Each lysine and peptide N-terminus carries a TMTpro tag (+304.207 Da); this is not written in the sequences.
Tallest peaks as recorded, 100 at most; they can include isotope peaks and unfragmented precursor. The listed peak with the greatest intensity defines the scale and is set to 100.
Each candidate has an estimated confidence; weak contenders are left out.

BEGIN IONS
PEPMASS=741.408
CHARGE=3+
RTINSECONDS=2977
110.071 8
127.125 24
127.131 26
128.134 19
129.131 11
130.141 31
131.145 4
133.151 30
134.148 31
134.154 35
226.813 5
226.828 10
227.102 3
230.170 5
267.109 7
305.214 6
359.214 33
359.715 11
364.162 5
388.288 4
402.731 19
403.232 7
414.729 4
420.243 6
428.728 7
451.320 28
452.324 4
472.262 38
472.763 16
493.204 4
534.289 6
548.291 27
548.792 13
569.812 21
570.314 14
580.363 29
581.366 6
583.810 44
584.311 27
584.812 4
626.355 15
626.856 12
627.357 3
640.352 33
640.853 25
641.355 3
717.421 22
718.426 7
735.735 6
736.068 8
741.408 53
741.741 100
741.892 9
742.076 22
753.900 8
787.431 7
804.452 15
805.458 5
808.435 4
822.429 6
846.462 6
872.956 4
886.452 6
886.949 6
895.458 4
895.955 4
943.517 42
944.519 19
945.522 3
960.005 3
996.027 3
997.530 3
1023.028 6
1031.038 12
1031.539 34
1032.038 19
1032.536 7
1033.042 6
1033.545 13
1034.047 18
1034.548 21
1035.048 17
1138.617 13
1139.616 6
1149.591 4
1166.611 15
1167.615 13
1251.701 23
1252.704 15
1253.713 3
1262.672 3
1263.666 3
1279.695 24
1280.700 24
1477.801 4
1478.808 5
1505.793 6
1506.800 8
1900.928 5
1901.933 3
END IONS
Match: DRIDYQALPEHEK
Confidence in the match: almost certain
Calculated monoisotopic mass: 2221.1988 Da; Bond coverage: 9 of 12; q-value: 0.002; Measured neutral mass: 2221.202 Da
Annotation: 451.320 -> y1 | 580.363 -> y2 | 717.421 -> y3 | 359.214 -> y3^2 | 846.462 -> y4 | 943.517 -> y5 | 472.262 -> y5^2 | 420.243 -> b1 | 804.452 -> b4 | 402.731 -> b4^2 | 548.291 -> b6^2 | 1166.611 -> b7 | 583.810 -> b7^2 | 1279.695 -> b8 | 640.352 -> b8^2 | 1505.793 -> b10 | 886.452 -> b12^2 | 414.729 -> y4-H2O^2 | 787.431 -> b4-NH3 | 1149.591 -> b7-NH3 | 1262.672 -> b8-NH3 | 1138.617 -> a7 | 1251.701 -> a8 | 1477.801 -> a10 | 735.735 -> precursor-NH3^3 | 741.408 -> precursor^3 | 227.102 -> PE internal | 267.109 -> EH internal | 364.162 -> PEH internal | 493.204 -> PEHE internal | 110.071 -> Imm-H | 305.214 -> whole tag | 127.125 -> reporter ion | 127.131 -> reporter ion | 128.134 -> reporter ion | 129.131 -> reporter ion | 130.141 -> reporter ion | 131.145 -> reporter ion | 133.151 -> reporter ion | 134.148 -> reporter ion | 134.154 -> reporter ion | 359.715 -> y3^2 13C | 403.232 -> b4^2 13C | 452.324 -> y1 13C | 472.763 -> y5^2 13C | 548.792 -> b6^2 13C | 581.366 -> y2 13C | 584.311 -> b7^2 13C | 584.812 -> b7^2 13C2 | 640.853 -> b8^2 13C | 641.355 -> b8^2 13C2 | 718.426 -> y3 13C | 736.068 -> precursor-NH3^3 13C | 741.741 -> precursor^3 13C | 742.076 -> precursor^3 13C2 | 805.458 -> b4 13C | 886.949 -> b12^2 13C | 944.519 -> y5 13C | 945.522 -> y5 13C2 | 1139.616 -> a7 13C | 1167.615 -> b7 13C | 1252.704 -> a8 13C | 1253.713 -> a8 13C2 | 1263.666 -> b8-NH3 13C | 1280.700 -> b8 13C | 1478.808 -> a10 13C | 1506.800 -> b10 13C

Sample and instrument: Protein cleavage by trypsin. The instrument was Orbitrap Fusion Lumos.